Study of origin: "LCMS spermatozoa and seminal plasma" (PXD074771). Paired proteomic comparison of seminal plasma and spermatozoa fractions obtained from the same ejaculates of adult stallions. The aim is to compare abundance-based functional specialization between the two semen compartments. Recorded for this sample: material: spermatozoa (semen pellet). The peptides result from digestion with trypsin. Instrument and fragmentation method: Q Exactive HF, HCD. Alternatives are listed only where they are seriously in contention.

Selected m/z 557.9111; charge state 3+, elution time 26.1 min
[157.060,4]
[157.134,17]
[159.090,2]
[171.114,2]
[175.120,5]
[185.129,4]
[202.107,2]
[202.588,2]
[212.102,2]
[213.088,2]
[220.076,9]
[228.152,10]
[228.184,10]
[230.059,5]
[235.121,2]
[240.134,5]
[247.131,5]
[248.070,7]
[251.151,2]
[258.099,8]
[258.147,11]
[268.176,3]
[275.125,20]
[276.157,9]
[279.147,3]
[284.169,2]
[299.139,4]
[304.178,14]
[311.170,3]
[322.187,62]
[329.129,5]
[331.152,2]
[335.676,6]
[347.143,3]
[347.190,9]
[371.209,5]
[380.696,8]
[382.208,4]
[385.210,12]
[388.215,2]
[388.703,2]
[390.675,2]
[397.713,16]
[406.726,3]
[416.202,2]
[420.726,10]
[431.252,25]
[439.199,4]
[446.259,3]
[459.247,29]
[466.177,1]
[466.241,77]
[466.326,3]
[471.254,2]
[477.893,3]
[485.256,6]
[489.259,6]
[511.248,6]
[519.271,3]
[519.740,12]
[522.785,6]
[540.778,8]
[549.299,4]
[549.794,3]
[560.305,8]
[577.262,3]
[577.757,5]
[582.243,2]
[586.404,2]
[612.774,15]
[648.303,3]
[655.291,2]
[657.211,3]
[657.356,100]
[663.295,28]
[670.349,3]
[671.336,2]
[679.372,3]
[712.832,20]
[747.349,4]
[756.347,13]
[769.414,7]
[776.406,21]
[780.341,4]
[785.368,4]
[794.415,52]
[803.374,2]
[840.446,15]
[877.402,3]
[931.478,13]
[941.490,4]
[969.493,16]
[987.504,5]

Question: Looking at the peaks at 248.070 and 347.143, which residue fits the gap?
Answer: Measured gap 99.073 versus residue mass 99.068: a match to valine (V).

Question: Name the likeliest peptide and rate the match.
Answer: C(cam)SVTADYDRDGAWR
Estimated probability: 99%
Close rivals: none close

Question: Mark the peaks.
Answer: 175.120: y1; 489.259: y4; 380.696: y6++; 519.740: y8++; 577.262: y9++; 612.774: y10++; 663.295: y11++; 712.832: y12++; 756.347: y13++; 248.070: b2; 347.143: b3; 747.349: y13-H2O++; 230.059: b2-H2O; 329.129: b3-H2O; 220.076: a2; 159.090: Imm-W

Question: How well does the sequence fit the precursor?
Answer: Error in ppm: +0.4 (calculated m/z 557.9108).

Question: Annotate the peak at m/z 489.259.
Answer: m/z 489.259 represents y4, namely the last 4 residues (GAWR), charge 1+.